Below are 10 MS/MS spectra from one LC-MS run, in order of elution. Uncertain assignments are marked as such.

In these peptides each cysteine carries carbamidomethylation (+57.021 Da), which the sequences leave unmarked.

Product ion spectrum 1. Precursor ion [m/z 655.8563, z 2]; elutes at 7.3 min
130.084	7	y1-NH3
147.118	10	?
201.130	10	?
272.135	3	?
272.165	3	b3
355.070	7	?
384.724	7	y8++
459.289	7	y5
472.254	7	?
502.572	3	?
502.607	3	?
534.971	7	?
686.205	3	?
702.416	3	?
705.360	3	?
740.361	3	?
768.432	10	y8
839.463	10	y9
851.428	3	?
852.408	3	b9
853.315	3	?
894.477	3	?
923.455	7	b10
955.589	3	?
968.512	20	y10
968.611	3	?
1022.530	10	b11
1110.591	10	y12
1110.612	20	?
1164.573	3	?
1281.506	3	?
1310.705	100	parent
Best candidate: TVAAEAHTAAVAAK
Confidence in the match: almost certain
Could also be: none
Order taken from the database: T1-V2, H7-A9, A12-K14

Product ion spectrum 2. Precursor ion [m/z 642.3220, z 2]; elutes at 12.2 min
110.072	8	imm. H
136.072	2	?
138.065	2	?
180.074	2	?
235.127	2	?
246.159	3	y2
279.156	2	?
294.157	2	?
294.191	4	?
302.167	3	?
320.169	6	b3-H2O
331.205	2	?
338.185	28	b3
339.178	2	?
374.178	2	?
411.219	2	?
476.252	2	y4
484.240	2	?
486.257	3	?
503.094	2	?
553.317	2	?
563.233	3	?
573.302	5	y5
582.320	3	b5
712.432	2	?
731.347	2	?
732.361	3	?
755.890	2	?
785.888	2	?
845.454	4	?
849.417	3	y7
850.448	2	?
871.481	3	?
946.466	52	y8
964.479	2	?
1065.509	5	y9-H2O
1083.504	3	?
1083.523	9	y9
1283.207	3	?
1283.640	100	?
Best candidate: SLHPFEPTEAR
Confidence in the match: almost certain
Could also be: none
Order taken from the database: S1-L2, T8-E9, A10-R11

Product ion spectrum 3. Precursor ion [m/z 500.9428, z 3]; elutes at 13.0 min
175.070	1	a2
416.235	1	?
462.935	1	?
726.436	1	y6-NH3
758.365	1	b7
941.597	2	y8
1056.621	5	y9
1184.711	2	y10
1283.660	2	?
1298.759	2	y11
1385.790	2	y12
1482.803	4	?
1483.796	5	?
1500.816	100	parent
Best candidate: DSNKDVVIEGLRR
Confidence in the match: highly likely
Could also be: none
Order taken from the database: I8-R13

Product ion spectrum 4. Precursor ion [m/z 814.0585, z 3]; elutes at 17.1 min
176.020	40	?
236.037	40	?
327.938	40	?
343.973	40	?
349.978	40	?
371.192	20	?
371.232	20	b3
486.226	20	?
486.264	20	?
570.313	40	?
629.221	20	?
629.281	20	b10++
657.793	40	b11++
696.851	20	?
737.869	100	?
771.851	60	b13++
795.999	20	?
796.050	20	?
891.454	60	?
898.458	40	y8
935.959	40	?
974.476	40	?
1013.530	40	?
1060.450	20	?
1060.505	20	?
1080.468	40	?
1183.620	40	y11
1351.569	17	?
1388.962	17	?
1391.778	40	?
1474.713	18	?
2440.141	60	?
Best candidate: KEIEEHCAM[+15.9949]LGLDAELVSHSR
Confidence in the match: about even
Could also be: none

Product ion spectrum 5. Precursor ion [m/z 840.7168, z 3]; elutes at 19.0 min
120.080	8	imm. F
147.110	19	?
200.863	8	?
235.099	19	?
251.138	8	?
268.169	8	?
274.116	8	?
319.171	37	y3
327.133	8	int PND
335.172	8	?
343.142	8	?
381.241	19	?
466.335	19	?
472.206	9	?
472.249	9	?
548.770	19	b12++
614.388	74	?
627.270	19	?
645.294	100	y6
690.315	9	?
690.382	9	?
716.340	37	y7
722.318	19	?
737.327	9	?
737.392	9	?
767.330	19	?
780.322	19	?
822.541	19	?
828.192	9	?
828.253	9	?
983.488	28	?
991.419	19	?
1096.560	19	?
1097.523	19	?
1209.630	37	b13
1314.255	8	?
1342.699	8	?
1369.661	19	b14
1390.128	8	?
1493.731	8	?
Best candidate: SSNAIAGHGSTILCCQFAPNDSGR
Confidence in the match: highly likely
Could also be: none
Order taken from the database: S1-I12, C15-F17, P19-D21, S22-R24

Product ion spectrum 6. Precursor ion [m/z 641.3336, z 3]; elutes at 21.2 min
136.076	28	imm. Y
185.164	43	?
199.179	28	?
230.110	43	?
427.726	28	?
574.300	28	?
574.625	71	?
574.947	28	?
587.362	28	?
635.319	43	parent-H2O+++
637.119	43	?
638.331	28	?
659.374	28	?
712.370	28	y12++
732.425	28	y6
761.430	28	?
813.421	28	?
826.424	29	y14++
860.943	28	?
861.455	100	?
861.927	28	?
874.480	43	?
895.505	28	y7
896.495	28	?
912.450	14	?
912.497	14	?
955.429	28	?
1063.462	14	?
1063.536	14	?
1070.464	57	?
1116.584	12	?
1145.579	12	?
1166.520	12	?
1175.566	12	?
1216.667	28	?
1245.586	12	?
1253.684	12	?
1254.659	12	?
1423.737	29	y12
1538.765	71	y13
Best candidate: QAALDGIETQYNELKTK
Confidence in the match: highly likely
Could also be: none
Order taken from the database: Q1-A3, G6-Q10, N12-K17

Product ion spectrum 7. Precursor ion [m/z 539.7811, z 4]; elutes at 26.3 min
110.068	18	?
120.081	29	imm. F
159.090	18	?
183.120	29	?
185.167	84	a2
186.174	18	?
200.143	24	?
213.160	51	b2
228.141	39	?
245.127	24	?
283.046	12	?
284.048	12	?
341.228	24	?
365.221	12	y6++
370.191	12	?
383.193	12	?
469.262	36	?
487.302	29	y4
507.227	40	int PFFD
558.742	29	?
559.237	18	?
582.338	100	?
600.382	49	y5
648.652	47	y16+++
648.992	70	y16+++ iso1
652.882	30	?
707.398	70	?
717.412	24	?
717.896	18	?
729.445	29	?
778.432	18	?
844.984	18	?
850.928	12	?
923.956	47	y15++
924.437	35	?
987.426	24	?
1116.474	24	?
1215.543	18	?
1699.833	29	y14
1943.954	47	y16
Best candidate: VIPFFDVHDEEVEISRPK
Confidence in the match: highly likely
Could also be: none
Order taken from the database: V1-I2, F5-V12, S15-K18

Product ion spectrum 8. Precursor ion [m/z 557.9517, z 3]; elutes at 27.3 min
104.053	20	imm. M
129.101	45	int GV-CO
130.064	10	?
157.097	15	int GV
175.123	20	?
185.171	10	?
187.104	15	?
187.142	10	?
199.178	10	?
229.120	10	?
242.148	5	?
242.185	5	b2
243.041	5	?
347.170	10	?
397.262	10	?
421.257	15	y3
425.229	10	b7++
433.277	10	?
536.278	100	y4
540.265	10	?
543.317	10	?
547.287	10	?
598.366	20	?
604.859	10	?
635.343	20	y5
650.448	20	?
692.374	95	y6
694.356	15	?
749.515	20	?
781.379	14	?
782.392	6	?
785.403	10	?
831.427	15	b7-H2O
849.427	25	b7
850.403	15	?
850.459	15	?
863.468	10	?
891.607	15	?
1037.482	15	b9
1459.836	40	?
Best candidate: LKYTIDDMGVDVFR
Confidence in the match: highly likely
Could also be: none
Order taken from the database: L1-K2, Y3-D7, V12-R14

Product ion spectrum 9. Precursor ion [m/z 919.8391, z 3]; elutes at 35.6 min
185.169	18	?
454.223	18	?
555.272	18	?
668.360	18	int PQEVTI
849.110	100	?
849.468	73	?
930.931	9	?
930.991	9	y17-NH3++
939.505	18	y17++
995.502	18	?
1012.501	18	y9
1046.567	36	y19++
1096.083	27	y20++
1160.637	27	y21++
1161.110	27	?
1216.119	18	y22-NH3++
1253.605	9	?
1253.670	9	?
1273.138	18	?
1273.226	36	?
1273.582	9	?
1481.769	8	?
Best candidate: IVPQEVTIALLQQAIQEKYSEGATK
Confidence in the match: about even
Could also be: none

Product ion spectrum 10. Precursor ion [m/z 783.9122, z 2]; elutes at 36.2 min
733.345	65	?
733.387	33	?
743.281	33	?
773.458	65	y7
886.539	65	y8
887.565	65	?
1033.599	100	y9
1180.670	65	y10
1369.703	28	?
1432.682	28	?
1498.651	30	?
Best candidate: DSPSFFLVESGLIR
Confidence in the match: highly likely
Could also be: none
Order taken from the database: D1-S4, V8-R14

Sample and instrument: The sample: organism: Schwanniomyces etchellsii; strain: CECT 11406; material: yeast cells. Digested with trypsin. Data were collected on TripleTOF 6600+.